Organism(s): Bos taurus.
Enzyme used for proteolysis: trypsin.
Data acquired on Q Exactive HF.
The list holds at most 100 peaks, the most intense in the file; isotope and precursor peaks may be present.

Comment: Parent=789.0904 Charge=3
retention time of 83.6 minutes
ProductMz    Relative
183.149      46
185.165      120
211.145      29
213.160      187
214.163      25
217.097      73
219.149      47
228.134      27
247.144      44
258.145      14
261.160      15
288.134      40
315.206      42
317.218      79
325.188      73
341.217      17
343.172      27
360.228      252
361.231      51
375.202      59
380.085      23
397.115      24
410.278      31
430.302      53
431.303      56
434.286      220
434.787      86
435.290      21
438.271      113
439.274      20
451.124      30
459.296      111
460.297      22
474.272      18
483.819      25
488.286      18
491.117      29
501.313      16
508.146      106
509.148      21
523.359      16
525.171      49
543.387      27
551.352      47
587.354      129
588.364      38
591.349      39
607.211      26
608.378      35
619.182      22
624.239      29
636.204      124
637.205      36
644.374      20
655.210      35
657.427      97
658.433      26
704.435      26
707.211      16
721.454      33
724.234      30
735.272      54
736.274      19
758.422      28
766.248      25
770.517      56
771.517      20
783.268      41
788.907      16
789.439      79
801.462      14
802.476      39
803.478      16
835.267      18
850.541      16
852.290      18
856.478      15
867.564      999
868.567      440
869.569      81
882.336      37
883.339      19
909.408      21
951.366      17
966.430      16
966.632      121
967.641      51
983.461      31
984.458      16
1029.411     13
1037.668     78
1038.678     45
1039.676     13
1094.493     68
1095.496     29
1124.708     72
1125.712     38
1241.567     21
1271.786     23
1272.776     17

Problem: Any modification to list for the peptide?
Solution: Yes, namely trioxidation on C9.

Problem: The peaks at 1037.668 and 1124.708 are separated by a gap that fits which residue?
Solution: Between the peaks lies a gap of 87.040, matching serine (S), for which the residue mass is 87.032.

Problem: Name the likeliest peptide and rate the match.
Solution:
1) VIFVQGGGC(triox)GQFSAVPLNLIGLK (90%)

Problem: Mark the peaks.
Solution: 317.22 [y3], 430.30 [y4], 543.39 [y5], 657.43 [y6], 770.52 [y7], 867.56 [y8], 434.29 [y8(2+)], 966.63 [y9], 483.82 [y9(2+)], 1037.67 [y10], 1124.71 [y11], 1271.79 [y12], 213.16 [b2], 360.23 [b3], 459.30 [b4], 587.35 [b5], 644.37 [b6], 758.42 [b8], 909.41 [b9], 966.43 [b10], 1094.49 [b11], 1241.57 [b12], 850.54 [y8-NH3], 185.17 [a2], 431.30 [a4], 183.15 [internal PL-CO], 211.15 [internal PL], 219.15 [internal FV-CO], 228.13 [internal VQ], 247.14 [internal FV], 258.15 [internal SAV], 261.16 [internal IF], 325.19 [internal PLN], 341.22 [internal LNL], 375.20 [internal FVQ], 438.27 [internal PLNL], 488.29 [internal IFVQ], 551.35 [internal PLNLI], 608.38 [internal PLNLIG], 214.16 [b2 iso1], 361.23 [b3 iso1], 434.79 [y8(2+) iso1], 435.29 [y8(2+) iso2], 439.27 [internal PLNL iso1], 460.30 [b4 iso1], 658.43 [y6 iso1], 771.52 [y7 iso1], 868.57 [y8 iso1], 869.57 [y8 iso2], 967.64 [y9 iso1], 1038.68 [y10 iso1], 1039.68 [y10 iso2], 1095.50 [b11 iso1], 1125.71 [y11 iso1]

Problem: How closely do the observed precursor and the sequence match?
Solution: By calculation the m/z is 789.0910, which means an error of -0.8 ppm.

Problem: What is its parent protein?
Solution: Phosphoserine aminotransferase (PSAT1, A0A3S5ZPF7), residues 140 to 162.